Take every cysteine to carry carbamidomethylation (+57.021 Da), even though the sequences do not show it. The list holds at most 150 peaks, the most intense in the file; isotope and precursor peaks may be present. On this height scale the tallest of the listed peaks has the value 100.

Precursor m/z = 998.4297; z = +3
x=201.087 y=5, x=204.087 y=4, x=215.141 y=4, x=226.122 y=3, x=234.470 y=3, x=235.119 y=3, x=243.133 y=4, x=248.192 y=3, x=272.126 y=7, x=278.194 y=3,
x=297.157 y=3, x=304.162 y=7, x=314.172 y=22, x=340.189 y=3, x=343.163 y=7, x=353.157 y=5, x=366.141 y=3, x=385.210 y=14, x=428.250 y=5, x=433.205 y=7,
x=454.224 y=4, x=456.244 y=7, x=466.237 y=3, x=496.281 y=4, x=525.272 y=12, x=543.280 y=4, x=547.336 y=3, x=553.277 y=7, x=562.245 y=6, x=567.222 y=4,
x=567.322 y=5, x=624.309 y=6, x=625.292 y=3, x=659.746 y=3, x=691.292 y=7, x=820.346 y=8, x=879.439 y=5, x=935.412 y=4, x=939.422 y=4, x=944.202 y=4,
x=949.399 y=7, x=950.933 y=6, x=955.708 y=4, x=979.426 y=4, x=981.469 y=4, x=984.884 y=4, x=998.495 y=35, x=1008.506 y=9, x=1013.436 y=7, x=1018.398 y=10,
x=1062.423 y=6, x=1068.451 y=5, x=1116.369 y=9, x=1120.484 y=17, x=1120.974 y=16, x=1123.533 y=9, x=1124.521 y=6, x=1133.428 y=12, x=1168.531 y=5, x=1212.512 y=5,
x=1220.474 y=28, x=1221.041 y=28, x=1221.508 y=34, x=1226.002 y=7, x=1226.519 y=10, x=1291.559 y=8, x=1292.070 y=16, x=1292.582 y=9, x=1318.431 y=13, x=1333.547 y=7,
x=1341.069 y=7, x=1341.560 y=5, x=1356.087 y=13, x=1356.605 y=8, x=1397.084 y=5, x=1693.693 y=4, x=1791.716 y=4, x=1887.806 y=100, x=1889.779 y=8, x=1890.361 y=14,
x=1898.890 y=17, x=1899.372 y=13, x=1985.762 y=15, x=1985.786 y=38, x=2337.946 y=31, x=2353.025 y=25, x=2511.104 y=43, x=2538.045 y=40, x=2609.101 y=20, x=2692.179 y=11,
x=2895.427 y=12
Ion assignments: 304.162 (y2 +ER) | 433.205 (y3 +E) | 562.245 (y4 +E) | 691.292 (y5 +E) | 820.346 (y6 +E) | 1116.369 (y8 +S[+79.9663]E) | 1318.431 (y10 +SD) | 1985.762 (y16) | 2337.946 (y19 +SQH) | 1226.002 (y20^2 +L) | 2538.045 (y21 +S) | 2609.101 (y22 +A) | 314.172 (b3 +ALE) | 385.210 (b4 +A) | 456.244 (b5 +A) | 543.280 (b6 +S) | 1008.506 (b10) | 553.277 (b11^2 +P) | 1018.398 (y8-98) | 1133.428 (y9-98) | 567.222 (y9-98^2) | 1220.474 (y10-98) | 1333.547 (y11-98) | 1693.693 (y14-98) | 1887.806 (y16-98) | 984.884 (y16-17^2) | 1120.484 (y19-98^2) | 2353.025 (y20-98) | 2511.104 (y22-98) | 1291.559 (y23-98^2) | 1356.087 (y24-98^2) | 525.272 (b6-18) | 428.250 (a5) | 201.087 (internal EA) | 215.141 (internal LE-28) | 235.119 (internal HP) | 243.133 (internal LE) | 272.126 (internal EAA) | 353.157 (internal SQH) | 1292.070 (y23-98^2 M+1) | 1292.582 (y23-98^2 M+2)
Interpretation: ALEAASLSQHPPSLCISDS[+79.9663]EEEEEER
Estimated confidence: 99%
PTMs: phosphorylation on S19; Formula: C119H190N33O53PS; Theoretical neutral mass: 2992.2645 Da; Error: +0.9 ppm; Share of listed intensity explained: 58%; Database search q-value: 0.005; Organism: Homo sapiens; Observed mass: 2992.267 Da; Order not shown by the fragments: A1-E3, S8-H10, P12-I16, S17-D18, S19-E20, E25-R26

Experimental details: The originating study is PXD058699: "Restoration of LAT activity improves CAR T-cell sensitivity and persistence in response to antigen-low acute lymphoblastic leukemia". The sample is from Homo sapiens. Protease: trypsin. Instrument: Q Exactive HF-X. Processing: isotope clusters collapsed and converted to charge 1; other peaks left as measured.